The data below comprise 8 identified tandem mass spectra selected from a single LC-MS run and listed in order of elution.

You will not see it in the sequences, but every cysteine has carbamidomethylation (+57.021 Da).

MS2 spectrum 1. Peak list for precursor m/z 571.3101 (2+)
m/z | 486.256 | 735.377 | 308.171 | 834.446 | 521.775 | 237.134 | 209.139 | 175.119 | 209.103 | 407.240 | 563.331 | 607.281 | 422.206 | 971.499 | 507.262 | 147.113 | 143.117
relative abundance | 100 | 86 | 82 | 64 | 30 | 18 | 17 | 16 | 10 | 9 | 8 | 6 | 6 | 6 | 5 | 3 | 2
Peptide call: VAHVGDRPYK
Confidence in the match: high
Chemical formula: C51H80N16O14; Error: +1.4 ppm; Stretches of unproven order: G5-D6, R7-Y9
Peak assignments: y1 (147.113) | y4 (563.331) | y7 (834.446) | y8 (971.499) | y8++ (486.256) | y9++ (521.775) | b3 (308.171) | b4 (407.240) | a2 (143.117) | internal AH (209.103) | internal HV-CO (209.139) | internal HV (237.134)

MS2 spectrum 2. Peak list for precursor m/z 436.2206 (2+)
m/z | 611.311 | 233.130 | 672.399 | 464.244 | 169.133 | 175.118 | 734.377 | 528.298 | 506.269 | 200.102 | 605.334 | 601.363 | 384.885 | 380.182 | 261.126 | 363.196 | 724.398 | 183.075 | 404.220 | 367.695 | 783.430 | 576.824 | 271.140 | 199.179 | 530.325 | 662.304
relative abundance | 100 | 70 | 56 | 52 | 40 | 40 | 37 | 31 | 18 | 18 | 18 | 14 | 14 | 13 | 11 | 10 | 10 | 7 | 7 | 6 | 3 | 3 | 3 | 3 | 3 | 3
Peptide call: M(+15.99)LFTSTR
Confidence in the match: high
Chemical formula: C37H62N10O12S; Error: -0.3 ppm; Stretches of unproven order: S5-T6
Peak assignments: y1 (175.118) | y3 (363.196) | y4 (464.244) | y5 (611.311) | y6 (724.398) | b2 (261.126) | a2 (233.130) | prec-CH4SO++ (404.220)

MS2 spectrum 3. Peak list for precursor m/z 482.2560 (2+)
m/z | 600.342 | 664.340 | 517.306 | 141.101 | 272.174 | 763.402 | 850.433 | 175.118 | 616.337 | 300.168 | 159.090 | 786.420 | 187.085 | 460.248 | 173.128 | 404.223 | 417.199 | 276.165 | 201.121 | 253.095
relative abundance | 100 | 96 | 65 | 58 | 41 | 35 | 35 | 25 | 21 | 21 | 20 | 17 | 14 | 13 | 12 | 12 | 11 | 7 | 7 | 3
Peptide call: LWM(+15.99)LQTR
Confidence in the match: high
Chemical formula: C43H70N12O11S; Error: -3.4 ppm; Stretches of unproven order: L1-W2
Peak assignments: y1 (175.118) | y2 (276.165) | y3 (404.223) | y4 (517.306) | y5 (664.340) | b2 (300.168) | y5-CH4SO (600.342) | y6-CH4SO (786.420) | y6-NH3++ (417.199) | a2 (272.174) | imm. W (159.090)

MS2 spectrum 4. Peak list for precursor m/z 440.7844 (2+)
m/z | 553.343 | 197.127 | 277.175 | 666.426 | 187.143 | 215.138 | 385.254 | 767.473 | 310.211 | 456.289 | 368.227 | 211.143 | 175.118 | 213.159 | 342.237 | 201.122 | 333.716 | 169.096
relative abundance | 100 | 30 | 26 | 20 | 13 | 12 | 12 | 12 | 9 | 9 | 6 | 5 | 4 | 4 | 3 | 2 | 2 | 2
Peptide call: ITLPAPLR
Confidence in the match: high
Chemical formula: C41H73N11O10; Error: +0.1 ppm; Stretches of unproven order: P6-L7
Peak assignments: y1 (175.118) | y3 (385.254) | y4 (456.289) | y5 (553.343) | y5++ (277.175) | y6 (666.426) | y6++ (333.716) | y7 (767.473) | b2 (215.138) | y3-NH3 (368.227) | b2-H2O (197.127) | b3-H2O (310.211) | a2 (187.143) | internal PA (169.096) | internal LP (211.143)

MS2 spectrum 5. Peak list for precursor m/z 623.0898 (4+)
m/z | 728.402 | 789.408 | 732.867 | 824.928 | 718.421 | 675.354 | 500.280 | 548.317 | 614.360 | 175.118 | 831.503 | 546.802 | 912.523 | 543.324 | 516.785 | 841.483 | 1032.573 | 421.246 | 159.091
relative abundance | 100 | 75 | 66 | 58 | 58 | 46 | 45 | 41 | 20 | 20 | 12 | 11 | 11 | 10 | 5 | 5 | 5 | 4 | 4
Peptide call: RAITTANLALDAADRHWIPVER
Confidence in the match: fairly high
Chemical formula: C109H177N35O32; Error: +0.1 ppm; Stretches of unproven order: R1-T5, A12-D14, R15-I18, P19-E21
Peak assignments: y1 (175.118) | y4 (500.280) | y8++ (546.802) | y11++ (675.354) | y12++ (732.867) | y13++ (789.408) | y14++ (824.928) | b5 (543.324) | b6 (614.360) | b7 (728.402) | b8 (841.483) | b8++ (421.246) | b9 (912.523) | imm. W (159.091)

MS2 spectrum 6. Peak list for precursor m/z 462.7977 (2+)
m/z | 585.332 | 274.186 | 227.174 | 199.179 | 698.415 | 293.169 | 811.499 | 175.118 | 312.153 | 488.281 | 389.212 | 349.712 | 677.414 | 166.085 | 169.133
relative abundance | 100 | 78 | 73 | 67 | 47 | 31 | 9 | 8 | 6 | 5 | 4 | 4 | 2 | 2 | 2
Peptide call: ILLPVDVR
Confidence in the match: high
Chemical formula: C43H77N11O11; Error: +0.5 ppm; Stretches of unproven order: none
Peak assignments: y1 (175.118) | y2 (274.186) | y3 (389.212) | y4 (488.281) | y5 (585.332) | y5++ (293.169) | y6 (698.415) | y6++ (349.712) | y7 (811.499) | b2 (227.174) | a2 (199.179) | internal PVD (312.153)

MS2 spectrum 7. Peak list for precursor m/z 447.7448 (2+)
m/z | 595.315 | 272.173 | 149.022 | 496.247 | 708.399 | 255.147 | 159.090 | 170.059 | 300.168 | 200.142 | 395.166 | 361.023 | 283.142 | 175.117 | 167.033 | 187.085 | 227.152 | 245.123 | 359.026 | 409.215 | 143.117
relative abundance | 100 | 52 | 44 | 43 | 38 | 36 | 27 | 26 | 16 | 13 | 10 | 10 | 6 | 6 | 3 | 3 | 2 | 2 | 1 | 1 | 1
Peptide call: WLVSFSR
Confidence in the match: high
Chemical formula: C43H63N11O10; Error: -1.0 ppm; Stretches of unproven order: F5-S6
Peak assignments: y1 (175.117) | y3 (409.215) | y4 (496.247) | y5 (595.315) | y6 (708.399) | b2 (300.168) | y2-NH3 (245.123) | a2 (272.173) | imm. W (159.090)

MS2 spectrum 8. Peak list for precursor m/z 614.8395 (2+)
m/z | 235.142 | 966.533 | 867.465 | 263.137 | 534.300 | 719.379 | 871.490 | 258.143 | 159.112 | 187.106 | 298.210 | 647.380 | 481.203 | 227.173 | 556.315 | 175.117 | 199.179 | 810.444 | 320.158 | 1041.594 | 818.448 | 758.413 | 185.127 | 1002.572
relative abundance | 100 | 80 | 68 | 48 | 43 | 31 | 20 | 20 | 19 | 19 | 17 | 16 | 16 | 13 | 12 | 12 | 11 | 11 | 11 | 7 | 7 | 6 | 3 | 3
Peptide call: YVVGYIPYVR
Confidence in the match: high
Chemical formula: C61H89N13O14; Error: -0.6 ppm; Stretches of unproven order: Y1-V2, P7-V9
Peak assignments: y1 (175.117) | y4 (534.300) | y5 (647.380) | y6 (810.444) | y7 (867.465) | y8 (966.533) | b2 (263.137) | a2 (235.142) | internal VGY (320.158)

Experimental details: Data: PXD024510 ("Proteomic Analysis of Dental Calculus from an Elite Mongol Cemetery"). Shotgun palaeoproteomics of ancient human dental calculus from Mongol-era elite individuals in permafrost burials was used to detect dietary proteins, especially milk proteins from yak, horse, cattle and sheep/goat. Calculus from 11 adult individuals was analysed, one run per individual, with no experimental groups. Peptides were generated by digestion with trypsin.